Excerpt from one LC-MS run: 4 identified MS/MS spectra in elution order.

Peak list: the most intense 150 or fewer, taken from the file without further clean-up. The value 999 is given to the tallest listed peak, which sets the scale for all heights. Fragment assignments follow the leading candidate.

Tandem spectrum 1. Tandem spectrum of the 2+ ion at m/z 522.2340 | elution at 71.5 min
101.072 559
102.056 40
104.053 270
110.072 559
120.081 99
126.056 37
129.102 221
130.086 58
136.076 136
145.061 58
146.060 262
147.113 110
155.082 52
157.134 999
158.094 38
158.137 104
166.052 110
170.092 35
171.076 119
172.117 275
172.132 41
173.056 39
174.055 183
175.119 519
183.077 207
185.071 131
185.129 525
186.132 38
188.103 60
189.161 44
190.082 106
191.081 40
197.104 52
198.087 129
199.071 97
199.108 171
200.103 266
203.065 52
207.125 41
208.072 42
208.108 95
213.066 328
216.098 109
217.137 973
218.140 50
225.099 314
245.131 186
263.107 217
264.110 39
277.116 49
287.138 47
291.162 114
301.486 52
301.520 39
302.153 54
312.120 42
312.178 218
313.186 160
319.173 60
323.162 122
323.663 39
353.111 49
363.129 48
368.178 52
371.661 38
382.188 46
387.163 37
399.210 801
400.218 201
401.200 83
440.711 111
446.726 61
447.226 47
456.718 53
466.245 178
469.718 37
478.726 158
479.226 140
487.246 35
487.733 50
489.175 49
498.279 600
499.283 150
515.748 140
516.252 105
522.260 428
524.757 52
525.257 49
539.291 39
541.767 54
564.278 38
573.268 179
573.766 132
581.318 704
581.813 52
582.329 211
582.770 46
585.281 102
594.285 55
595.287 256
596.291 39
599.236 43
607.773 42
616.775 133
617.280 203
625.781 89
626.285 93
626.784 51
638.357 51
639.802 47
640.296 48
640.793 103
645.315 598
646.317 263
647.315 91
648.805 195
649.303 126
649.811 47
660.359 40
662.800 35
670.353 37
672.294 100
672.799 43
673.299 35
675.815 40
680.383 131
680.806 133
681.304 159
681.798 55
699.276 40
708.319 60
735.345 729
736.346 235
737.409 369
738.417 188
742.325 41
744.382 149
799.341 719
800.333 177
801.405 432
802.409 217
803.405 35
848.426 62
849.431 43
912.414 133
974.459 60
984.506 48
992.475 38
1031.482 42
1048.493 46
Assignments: y1 +R (175.119), y3 +SG (319.173), y4 +F (466.245), y5 +E (595.287), y6 +M[+15.9949] (742.325), y6^2 (371.661), y7 +G (799.341), y8 +L (912.414), y8^2 (456.718), b2 +ML (245.131), b3 +G (302.153), y1-17 (158.094), y7-64 (735.345), y8-64 (848.426), a2 (217.137), imm. E (102.056), imm. M (104.053), imm. F (120.081), a2+i (218.140), y5+i (596.291), y7-64+i (736.346), y8-64+i (849.431)
Suggested sequence: MLGM[+15.9949]EFSGR 85%

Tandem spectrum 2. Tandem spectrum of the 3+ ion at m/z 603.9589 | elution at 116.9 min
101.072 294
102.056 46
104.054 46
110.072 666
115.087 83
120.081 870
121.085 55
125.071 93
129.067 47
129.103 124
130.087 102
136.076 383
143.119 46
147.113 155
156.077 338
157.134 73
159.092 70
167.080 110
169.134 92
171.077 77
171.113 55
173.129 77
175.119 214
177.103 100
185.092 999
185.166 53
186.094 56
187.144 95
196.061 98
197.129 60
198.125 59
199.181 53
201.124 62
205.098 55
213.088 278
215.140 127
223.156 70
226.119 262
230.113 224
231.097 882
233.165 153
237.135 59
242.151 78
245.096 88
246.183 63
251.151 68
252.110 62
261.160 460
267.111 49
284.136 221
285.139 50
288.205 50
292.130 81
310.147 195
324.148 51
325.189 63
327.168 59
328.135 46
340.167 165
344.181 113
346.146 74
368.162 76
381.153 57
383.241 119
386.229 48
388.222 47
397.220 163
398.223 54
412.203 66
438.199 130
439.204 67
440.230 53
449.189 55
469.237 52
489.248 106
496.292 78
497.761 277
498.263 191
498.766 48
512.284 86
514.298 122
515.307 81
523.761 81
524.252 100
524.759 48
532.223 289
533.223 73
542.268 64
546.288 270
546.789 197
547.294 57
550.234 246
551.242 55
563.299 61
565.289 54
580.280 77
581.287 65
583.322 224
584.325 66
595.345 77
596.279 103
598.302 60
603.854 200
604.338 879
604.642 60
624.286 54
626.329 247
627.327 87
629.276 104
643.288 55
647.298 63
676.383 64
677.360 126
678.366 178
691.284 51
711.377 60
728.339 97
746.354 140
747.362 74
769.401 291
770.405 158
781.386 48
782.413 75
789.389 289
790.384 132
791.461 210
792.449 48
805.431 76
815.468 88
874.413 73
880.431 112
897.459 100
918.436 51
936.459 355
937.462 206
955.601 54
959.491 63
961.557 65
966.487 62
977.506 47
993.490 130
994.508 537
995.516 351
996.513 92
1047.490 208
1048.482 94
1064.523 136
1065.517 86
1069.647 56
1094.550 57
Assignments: y1 +K (147.113), y2 +V (246.183), y3 +H (383.241), y4 +E (512.284), y5 +N (626.329), y6 +Y (789.389), y7 +F (936.459), y8 +Q (1064.523), b2 +FG (205.098), b4 +PM[+15.9949] (449.189), b5 +T (550.234), b6 +P (647.298), b7 +V (746.354), b8 +Q (874.413), y1-18 (129.103), y1-17 (130.087), y7-18 (918.436), y8-17 (1047.490), y8-18^2 (523.761), y8-17^2 (524.252), b3-18 (284.136), b5-18 (532.223), b6-18 (629.276), b7-18 (728.339), a2 (177.103), int PVQ (325.189), int PM[+15.9949]T-18 (328.135), int PM[+15.9949]T (346.146), int NEH (381.153), int PM[+15.9949]TPV (542.268), imm. Q (101.072), imm. E (102.056), imm. M (104.054), imm. H (110.072), imm. F (120.081), imm. Y (136.076), imm. F+i (121.085), b3-18+i (285.139), b5-18+i (533.223), b5+i (551.242), y5+i (627.327), b7+i (747.362), y7+i (937.462)
Suggested sequence: FGPM[+15.9949]TPVQFYNEHVK 99%

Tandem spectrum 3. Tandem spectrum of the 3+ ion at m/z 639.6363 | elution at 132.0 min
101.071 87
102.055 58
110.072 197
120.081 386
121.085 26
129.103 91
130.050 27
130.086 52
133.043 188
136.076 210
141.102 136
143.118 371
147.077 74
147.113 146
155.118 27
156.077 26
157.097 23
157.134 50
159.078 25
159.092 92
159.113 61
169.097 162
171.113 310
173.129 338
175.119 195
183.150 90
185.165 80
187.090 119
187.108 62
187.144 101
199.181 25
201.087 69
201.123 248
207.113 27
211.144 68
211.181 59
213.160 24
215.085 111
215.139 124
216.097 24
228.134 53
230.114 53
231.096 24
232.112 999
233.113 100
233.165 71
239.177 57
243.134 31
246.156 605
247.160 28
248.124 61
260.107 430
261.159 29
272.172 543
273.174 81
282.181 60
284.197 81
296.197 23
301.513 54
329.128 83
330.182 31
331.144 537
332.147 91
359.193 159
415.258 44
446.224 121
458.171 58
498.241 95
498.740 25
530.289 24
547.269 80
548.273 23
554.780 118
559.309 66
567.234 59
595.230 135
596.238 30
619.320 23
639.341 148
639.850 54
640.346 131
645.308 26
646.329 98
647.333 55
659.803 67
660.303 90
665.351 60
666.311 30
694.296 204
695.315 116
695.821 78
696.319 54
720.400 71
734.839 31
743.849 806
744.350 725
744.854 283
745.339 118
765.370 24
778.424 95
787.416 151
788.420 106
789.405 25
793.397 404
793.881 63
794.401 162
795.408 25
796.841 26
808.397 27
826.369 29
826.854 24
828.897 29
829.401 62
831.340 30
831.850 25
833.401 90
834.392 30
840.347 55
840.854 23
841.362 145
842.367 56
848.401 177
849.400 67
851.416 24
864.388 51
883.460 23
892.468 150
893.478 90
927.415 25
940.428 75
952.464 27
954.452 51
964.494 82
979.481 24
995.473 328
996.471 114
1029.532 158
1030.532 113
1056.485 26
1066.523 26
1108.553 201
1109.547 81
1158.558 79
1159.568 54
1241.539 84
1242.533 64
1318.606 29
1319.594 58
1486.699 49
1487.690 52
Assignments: y1 +R (175.119), y2 +A (246.156), y4 +WD (547.269), y5 +V (646.329), y6 +F (793.397), y7 +V (892.468), y8 +H (1029.532), y9 +E (1158.558), y10 +C[+57.0215] (1318.606), y10^2 (659.803), y11^2 +A (695.315), y12 +P (1486.699), y12^2 (743.849), y14^2 +AV (828.897), b2 +C[+57.0215]V (260.107), b3 +A (331.144), y12-18^2 (734.839), a1 (133.043), a2 (232.112), int PA-28 (141.102), int VA-28 (143.118), int PA (169.097), int VA (171.113), int PAC[+57.0215] (329.128), int PAC[+57.0215]E (458.171), int PAC[+57.0215]EH (595.230), int PAC[+57.0215]EHV (694.296), imm. E (102.055), imm. H (110.072), imm. F (120.081), imm. W (159.092), imm. F+i (121.085), a2+i (233.113), y2+i (247.160), b3+i (332.147), y4+i (548.273), int PAC[+57.0215]EH+i (596.238), y5+i (647.333), y10^2+i (660.303), y11^2+i (695.821), y11^2+2i (696.319), y12^2+i (744.350), y12^2+2i (744.854), y6+i (794.401), y6+2i (795.408), y14^2+i (829.401), y7+i (893.478), y8+i (1030.532), y9+i (1159.568)
Suggested sequence: C[+57.0215]VAVPAC[+57.0215]EHVFVWDAR with an M+1 precursor 99%

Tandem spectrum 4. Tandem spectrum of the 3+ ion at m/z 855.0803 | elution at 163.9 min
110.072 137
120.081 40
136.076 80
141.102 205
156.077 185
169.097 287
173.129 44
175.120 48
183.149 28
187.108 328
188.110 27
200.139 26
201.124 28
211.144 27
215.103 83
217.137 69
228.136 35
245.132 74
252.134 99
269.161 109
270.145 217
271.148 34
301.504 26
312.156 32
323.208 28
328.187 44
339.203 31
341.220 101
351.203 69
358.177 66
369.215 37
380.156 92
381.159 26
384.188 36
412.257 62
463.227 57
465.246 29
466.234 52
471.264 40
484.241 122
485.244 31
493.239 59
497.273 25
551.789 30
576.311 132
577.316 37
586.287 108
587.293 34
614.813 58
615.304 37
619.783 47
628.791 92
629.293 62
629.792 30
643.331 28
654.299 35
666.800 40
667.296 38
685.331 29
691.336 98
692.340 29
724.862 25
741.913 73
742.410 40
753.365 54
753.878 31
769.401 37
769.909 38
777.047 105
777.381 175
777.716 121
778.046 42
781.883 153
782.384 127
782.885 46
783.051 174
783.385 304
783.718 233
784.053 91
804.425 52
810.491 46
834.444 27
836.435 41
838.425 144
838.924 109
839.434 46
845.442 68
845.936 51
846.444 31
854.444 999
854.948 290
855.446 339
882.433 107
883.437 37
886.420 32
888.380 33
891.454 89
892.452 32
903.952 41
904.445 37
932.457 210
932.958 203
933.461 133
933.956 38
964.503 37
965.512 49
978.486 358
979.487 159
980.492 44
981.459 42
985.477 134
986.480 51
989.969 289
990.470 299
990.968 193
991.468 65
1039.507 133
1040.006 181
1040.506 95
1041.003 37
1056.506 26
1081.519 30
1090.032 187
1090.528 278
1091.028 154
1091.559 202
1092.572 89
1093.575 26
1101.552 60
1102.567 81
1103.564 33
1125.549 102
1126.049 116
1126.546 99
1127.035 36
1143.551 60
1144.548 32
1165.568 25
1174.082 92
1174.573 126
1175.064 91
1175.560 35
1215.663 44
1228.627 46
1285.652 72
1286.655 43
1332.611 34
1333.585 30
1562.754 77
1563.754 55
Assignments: y1 +R (175.120), y4 +NSS (463.227), y5 +I (576.311), y6 +D (691.336), y7 +I (804.425), y8 +S (891.454), y9 +S (978.486), y11 +HI (1228.627), y11^2 (614.813), y12 +G (1285.652), y12^2 (643.331), y13^2 +Y (724.862), y14^2 +G (753.365), y15 +G (1562.754), y15^2 (781.883), y16^2 +L (838.425), y17^2 +M (903.952), y18^2 +G (932.457), y19^2 +D (989.969), y20^2 +V (1039.507), y21^2 +T (1090.032), y22^2 +A (1125.549), y23^2 +P (1174.082), y23^3 (783.051), b2 +DV (215.103), b3 +P (312.156), b5 +AT (484.241), b11 (1056.506), y21-17^2 (1081.519), y23-17^2 (1165.568), b5-18 (466.234), b16-18^2 (783.385), a2 (187.108), int PA-28 (141.102), int PA (169.097), int TV-28 (173.129), int IN-28 (200.139), int TV (201.124), int ML-28 (217.137), int IN (228.136), int ML (245.132), int PAT-18 (252.134), int PAT (270.145), int VPAT (369.215), imm. H (110.072), imm. Y (136.076), a2+i (188.110), int PAT+i (271.148), b5+i (485.244), y5+i (577.316), y6+i (692.340), y15^2+i (782.384), y15^2+2i (782.885), y16^2+i (838.924), y8+i (892.452), y17^2+i (904.445), y18^2+i (932.958), y18^2+2i (933.461), y18^2+3i (933.956), y9+i (979.487), y9+2i (980.492), y19^2+i (990.470), y19^2+2i (990.968), y19^2+3i (991.468), y20^2+i (1040.006), y20^2+2i (1040.506), y20^2+3i (1041.003), y21^2+i (1090.528), y21^2+2i (1091.028), y22^2+i (1126.049), y22^2+2i (1126.546), y12+i (1286.655), y15+i (1563.754)
Suggested sequence: DVPATVDGMLGGYGHISSIDINSSR with an M+2 precursor 99%

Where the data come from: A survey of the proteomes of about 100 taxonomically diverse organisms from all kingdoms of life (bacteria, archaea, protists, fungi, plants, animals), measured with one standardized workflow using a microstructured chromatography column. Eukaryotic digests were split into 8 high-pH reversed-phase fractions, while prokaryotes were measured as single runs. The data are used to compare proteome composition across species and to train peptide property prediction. Conditions of this sample: organism: Gallus gallus; fraction: high-pH fraction 7. Protease for the digest: trypsin. Note that the data were acquired on Q Exactive with HCD fragmentation.